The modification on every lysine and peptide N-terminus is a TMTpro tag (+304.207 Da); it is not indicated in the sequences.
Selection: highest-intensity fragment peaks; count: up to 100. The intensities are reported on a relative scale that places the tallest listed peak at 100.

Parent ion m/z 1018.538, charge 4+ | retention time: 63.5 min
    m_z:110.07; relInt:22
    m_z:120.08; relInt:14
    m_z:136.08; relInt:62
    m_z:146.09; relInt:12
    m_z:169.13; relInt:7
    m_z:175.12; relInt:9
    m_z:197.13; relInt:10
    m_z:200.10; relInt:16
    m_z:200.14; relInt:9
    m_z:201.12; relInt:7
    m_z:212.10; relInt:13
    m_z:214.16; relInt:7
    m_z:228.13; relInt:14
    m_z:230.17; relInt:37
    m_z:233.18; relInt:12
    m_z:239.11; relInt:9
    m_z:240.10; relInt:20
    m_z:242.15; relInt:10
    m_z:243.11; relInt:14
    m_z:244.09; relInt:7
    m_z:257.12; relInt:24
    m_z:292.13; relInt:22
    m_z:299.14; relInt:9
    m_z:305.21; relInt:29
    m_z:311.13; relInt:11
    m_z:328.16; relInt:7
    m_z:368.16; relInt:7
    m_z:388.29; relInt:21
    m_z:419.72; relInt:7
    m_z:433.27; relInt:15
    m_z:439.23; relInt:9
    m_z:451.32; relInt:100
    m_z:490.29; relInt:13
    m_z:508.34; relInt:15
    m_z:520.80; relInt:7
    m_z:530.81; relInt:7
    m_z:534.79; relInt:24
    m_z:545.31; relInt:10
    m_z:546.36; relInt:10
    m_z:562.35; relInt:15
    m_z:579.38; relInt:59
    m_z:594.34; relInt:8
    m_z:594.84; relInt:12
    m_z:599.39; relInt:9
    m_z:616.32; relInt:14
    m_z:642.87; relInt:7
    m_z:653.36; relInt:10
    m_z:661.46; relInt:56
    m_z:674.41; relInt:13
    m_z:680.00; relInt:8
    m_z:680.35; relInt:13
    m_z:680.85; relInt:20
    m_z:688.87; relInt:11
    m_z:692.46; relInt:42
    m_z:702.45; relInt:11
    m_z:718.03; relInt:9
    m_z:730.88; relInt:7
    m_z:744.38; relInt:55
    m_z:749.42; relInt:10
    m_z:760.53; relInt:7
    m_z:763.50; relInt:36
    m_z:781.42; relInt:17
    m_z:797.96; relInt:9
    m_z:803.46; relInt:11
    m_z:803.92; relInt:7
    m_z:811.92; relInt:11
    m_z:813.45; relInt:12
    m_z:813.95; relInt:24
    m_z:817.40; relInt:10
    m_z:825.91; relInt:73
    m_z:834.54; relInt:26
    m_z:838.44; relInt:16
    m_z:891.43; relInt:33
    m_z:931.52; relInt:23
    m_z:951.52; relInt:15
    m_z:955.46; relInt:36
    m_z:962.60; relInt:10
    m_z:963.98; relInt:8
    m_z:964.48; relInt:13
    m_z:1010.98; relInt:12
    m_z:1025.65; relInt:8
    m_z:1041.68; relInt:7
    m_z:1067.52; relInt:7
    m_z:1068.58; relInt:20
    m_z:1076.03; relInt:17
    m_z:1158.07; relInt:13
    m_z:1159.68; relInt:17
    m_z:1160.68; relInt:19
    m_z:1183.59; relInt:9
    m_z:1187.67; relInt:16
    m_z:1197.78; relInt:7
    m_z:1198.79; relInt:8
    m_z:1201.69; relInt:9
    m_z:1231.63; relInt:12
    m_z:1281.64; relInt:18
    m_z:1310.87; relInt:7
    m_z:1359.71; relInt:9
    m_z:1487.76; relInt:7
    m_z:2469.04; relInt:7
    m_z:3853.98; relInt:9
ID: QLQEQHYQQYMQQLYQVQLAQQQAALQK
Probability correct: 0.99
Intensity explained: 57%
Protein: Golgi resident protein GCP60 (ACBD3, Q9H3P7)
Residues: 279-306
Taxon: Homo sapiens
Neutral mass: 4070.123 Da
Order not fixed by the main ion series: Q13-L14, Y15-Q22
Annotated peaks:
ion	m/z
y1	451.32
y2	579.38
y3	692.46
y4	763.50
y5	834.54
y6	962.60
b1	433.27
b2	546.36
b3	674.41
b4	803.46
b5	931.52
b6	1068.58
b6++	534.79
b7	1231.63
b7++	616.32
b8	1359.71
b8++	680.35
b9	1487.76
b9++	744.38
b10++	825.91
b11++	891.43
b12++	955.46
b14++	1076.03
y2-NH3	562.35
y8-NH3	1201.69
b10-NH3++	817.40
b13-NH3++	1010.98
b14-NH3++	1067.52
internal AQ	200.10
internal QV-CO	200.14
internal LQ-CO	214.16
internal QV	228.13
internal LQ	242.15
internal QQ	257.12
internal YQ	292.13
internal AQQ	328.16
imm(H)	110.07
imm(Y)	136.08
whole tag	305.21
b8++ isotope	680.85

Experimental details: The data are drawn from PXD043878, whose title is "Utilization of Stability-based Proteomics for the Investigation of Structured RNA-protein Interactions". organism=Homo sapiens. The sample: strain: LNCaP; material: nuclear lysate. Protease: trypsin. Instrument and fragmentation method: Orbitrap Exploris 480, HCD.